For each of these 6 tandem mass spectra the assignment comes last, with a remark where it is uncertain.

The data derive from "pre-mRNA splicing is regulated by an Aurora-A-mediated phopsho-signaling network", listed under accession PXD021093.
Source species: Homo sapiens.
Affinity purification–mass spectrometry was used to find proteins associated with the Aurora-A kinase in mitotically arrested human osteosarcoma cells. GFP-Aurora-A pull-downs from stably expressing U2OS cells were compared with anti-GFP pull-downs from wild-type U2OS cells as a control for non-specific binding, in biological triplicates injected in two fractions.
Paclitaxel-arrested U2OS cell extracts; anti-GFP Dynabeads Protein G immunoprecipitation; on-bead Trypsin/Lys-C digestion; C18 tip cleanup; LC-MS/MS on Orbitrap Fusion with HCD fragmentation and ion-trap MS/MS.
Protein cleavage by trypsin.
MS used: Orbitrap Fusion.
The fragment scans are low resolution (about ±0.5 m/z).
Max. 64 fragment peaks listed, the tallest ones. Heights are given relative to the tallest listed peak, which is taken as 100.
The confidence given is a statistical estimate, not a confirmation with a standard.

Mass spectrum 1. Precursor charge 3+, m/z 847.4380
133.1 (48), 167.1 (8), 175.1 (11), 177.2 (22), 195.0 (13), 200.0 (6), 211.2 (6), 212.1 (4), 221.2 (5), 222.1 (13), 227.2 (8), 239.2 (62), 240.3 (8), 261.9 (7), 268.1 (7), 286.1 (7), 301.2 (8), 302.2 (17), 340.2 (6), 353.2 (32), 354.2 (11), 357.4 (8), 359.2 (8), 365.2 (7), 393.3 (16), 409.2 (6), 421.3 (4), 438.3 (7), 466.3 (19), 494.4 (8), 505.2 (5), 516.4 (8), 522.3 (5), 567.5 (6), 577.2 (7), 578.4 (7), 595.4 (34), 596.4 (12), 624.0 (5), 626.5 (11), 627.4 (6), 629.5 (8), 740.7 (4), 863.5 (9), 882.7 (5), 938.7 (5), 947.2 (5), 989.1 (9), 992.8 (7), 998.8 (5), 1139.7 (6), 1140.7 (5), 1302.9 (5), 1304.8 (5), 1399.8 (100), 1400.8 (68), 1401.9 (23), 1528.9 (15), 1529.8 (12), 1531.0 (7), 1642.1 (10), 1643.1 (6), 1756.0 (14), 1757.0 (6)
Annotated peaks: none made
Ranked matches: unidentified

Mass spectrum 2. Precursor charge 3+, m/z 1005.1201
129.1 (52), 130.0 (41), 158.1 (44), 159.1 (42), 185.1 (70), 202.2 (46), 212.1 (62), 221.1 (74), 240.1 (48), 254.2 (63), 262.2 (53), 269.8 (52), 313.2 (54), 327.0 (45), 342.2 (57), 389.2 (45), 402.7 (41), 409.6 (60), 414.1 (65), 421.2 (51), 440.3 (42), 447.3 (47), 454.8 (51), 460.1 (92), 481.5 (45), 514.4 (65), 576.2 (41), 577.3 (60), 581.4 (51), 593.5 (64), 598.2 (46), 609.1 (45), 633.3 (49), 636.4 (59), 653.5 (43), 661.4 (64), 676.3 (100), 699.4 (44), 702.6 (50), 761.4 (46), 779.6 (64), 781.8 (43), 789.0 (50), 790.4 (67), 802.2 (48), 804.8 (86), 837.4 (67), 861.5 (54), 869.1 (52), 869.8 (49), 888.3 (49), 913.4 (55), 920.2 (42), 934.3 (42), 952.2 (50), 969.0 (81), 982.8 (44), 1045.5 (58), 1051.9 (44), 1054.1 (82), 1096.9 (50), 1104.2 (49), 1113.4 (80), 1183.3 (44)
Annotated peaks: none made
Ranked matches: unassigned

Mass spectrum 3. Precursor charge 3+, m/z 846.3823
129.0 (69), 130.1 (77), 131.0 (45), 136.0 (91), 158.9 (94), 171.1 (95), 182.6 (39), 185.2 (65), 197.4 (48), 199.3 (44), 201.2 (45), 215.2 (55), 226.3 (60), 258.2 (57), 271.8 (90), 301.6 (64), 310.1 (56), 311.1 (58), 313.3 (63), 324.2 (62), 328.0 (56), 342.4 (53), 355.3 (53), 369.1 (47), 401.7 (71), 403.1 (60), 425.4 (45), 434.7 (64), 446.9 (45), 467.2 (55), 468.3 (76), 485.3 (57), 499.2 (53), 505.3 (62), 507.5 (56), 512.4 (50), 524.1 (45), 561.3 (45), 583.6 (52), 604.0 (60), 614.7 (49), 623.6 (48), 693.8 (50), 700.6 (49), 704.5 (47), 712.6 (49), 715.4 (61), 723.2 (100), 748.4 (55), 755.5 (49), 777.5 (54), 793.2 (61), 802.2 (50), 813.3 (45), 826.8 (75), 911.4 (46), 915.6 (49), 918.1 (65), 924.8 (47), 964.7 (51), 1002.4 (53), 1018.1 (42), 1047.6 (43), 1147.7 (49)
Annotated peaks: none made
Ranked matches: unidentified

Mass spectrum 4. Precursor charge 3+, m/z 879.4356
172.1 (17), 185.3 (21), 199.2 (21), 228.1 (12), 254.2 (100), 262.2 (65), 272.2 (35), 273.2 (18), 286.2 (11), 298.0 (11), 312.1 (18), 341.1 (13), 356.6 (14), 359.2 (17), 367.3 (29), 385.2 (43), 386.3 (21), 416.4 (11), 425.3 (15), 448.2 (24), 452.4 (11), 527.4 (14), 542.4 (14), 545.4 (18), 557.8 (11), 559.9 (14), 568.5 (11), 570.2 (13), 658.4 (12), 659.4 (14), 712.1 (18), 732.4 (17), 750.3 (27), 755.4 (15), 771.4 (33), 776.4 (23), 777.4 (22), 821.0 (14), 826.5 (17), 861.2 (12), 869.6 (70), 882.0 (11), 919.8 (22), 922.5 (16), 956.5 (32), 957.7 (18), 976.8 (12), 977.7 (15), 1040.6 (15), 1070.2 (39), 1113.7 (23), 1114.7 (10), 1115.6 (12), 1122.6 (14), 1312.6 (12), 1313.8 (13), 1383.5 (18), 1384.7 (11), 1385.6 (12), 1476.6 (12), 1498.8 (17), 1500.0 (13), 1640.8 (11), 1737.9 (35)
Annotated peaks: none made
Ranked matches: unknown

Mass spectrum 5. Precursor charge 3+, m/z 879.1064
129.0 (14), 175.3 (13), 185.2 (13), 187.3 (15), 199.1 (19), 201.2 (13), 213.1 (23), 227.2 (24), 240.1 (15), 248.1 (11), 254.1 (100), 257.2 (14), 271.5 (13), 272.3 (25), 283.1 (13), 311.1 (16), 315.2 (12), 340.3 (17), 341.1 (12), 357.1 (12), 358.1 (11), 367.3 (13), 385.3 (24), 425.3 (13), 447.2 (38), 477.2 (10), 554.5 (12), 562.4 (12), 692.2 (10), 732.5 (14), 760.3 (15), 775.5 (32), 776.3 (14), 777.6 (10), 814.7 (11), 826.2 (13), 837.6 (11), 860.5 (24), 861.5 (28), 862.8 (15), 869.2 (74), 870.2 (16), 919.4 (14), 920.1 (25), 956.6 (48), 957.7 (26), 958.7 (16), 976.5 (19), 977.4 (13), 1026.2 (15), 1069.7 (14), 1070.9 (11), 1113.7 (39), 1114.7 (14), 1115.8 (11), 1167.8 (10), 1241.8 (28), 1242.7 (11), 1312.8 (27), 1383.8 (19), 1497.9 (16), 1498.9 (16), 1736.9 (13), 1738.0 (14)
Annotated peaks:
340.3 → b(4)-18
919.4 → y(8)
826.2 → y(22)^3 or b(8)-18
175.3 → y(1)
692.2 → y(6)
Ranked matches:
* SAQAQMRALLDQLMGTARDGDETR as its M+1 isotope 0.35
* something else 0.65

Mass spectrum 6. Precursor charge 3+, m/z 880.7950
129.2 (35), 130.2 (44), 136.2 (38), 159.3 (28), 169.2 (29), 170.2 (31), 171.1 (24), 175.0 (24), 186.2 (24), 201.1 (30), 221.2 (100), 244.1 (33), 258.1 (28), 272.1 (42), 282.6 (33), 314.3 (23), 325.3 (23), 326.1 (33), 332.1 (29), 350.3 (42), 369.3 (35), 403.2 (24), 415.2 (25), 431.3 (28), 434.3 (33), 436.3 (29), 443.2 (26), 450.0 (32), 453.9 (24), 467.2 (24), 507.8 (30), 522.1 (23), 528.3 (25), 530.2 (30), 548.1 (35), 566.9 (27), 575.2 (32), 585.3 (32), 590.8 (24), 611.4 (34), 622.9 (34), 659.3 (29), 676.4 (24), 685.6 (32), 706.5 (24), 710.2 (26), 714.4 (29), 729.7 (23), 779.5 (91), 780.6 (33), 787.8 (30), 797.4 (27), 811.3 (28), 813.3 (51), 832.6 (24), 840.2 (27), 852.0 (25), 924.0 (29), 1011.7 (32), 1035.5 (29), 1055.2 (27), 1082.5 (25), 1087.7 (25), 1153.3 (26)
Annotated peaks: none made
Ranked matches: unassigned